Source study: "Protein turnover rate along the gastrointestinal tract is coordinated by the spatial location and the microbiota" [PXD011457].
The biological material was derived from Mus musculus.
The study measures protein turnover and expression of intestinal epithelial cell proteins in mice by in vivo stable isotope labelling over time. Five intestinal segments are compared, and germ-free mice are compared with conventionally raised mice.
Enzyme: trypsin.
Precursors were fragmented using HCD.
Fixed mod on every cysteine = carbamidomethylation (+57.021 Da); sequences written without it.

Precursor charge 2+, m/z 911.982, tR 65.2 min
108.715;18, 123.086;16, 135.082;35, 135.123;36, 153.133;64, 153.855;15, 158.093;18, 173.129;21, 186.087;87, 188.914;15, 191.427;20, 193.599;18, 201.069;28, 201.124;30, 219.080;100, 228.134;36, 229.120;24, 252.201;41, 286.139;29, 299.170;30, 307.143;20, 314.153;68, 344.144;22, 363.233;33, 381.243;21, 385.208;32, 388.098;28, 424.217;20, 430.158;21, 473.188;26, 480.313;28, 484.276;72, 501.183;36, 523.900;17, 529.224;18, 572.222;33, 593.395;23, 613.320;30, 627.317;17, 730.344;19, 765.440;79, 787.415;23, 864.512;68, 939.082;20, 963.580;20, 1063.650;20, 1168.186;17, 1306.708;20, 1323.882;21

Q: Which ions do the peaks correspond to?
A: 153.133 (y1); 252.201 (y2); 381.243 (y3); 480.313 (y4); 593.395 (y5); 765.440 (y7); 864.512 (y8); 963.580 (y9); 1306.708 (y12); 219.080 (b2); 135.123 (y1-H2O); 363.233 (y3-H2O); 201.069 (b2-H2O); 314.153 (b3-H2O); 286.139 (int GDL); 299.170 (int INA); 344.144 (int EDV); 385.208 (int VGDL); 430.158 (int NAED)

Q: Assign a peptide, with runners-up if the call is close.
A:
1. MSINAEDVVVGDLVEVK[Label:13C(6)]: 0.99

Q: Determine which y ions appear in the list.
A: y1, y2, y3, y4, y5, y7, y8, y9 and y12.